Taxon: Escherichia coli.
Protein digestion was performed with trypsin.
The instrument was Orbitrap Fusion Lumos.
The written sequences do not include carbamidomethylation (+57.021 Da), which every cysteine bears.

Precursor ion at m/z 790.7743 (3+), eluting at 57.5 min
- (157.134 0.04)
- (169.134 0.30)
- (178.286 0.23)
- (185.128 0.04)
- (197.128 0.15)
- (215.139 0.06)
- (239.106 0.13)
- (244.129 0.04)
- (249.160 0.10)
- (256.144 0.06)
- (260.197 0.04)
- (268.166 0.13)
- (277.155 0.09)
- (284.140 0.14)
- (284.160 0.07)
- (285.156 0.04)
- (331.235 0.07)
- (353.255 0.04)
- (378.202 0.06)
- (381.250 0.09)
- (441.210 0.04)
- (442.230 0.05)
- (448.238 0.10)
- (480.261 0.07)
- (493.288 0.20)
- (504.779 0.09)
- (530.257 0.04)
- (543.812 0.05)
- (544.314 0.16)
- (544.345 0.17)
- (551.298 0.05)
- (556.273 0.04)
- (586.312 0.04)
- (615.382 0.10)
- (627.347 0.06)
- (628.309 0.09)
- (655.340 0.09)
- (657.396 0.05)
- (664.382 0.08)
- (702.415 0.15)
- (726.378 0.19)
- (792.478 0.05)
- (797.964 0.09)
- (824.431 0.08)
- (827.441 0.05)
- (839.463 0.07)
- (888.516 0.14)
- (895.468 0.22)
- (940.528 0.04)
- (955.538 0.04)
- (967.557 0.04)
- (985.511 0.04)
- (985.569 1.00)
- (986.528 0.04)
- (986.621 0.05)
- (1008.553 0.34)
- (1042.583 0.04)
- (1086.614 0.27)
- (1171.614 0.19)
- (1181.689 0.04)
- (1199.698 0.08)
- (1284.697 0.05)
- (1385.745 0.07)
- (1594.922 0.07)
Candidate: TDKPWPVALYLTPVSSAGGVAIK
Certainty: high
Other possibilities: none found
Modified residues: none
Chemical formula: C111H176N26O31
Calculated monoisotopic mass: 2369.2995 Da
Precursor error: +0.7 ppm
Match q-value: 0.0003
From protein: Type 1 fimbrin D-mannose specific adhesin (fimH, P08191)
Location: 120-142
Taxon: Escherichia coli
Peak assignments:
985.569 → y11
1008.553 → b9
169.134 → internal PV-28
1086.614 → y12
895.468 → b8
493.288 → y11^2
1171.614 → b10
544.345 → y6
544.314 → internal PVALY
197.128 → internal PV
702.415 → y8
284.140 → internal PW
888.516 → y10
268.166 → internal PVA
615.382 → y7
249.160 → internal LY-28
448.238 → b8^2
628.309 → b5
504.779 → b9^2
381.250 → internal PVAL
277.155 → internal LY
1199.698 → y13
664.382 → internal PWPVAL
824.431 → b7
1385.745 → b12
331.235 → y3
284.160 → internal PVS
480.261 → internal PWPV
215.139 → internal LT
378.202 → internal YLT
256.144 → internal PW-28
657.396 → internal PVALYL
551.298 → internal PWPVA
543.812 → y12^2
442.230 → b4
1284.697 → b11
586.312 → b10^2
967.557 → y11-18
244.129 → internal DK
260.197 → y2
185.128 → internal AL
1181.689 → y13-18
157.134 → internal AL-28
285.156 → internal AGGV